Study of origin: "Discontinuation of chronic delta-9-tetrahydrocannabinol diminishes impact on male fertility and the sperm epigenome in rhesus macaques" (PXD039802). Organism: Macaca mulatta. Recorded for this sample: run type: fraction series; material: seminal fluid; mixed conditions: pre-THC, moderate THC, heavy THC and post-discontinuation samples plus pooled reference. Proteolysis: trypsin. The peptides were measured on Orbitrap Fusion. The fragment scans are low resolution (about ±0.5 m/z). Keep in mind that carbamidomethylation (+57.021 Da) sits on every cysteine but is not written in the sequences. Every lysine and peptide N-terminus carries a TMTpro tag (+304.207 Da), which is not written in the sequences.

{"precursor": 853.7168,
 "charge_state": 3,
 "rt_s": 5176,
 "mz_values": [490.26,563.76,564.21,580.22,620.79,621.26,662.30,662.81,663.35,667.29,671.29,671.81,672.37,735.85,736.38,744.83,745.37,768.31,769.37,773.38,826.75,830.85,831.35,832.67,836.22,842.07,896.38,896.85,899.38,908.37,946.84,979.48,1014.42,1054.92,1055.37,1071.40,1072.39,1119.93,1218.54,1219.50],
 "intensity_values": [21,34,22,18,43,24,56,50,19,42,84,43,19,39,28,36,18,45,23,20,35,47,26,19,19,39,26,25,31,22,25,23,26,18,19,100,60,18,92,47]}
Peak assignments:
| m/z | ion |
|---|---|
| 1071.40 | y9 |
| 1218.54 | y10 |
| 671.29 | b9^2 |
| 1072.39 | y9+i |
| 662.30 | b9-H2O^2 |
| 830.85 | b12^2 |
| 1219.50 | y10+i |
| 768.31 | y6 |
| 620.79 | b8^2 |
| 667.29 | y5 |
| 735.85 | b10-H2O^2 |
| 744.83 | b10^2 |
| 826.75 | y14^2 |
| 563.76 | b7^2 |
| 899.38 | y7 |
| 896.38 | b13^2 |
| 1014.42 | y8 |
| 946.84 | b14^2 |
| 979.48 | b6 |
| 769.37 | y6+i |
| 908.37 | b5 |
| 490.26 | b6^2 |
| 773.38 | b11^2 |
| 1055.37 | b16^2 |
| 1119.93 | b17^2 |
| 580.22 | y4 |
Ranked matches: {"HSFTMAM(+15.99)NTFGDMTSEEFR": 0.98}
PTMs: oxidation on M7
Intensity explained: 74%
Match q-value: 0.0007
Measured neutral mass: 2558.129 Da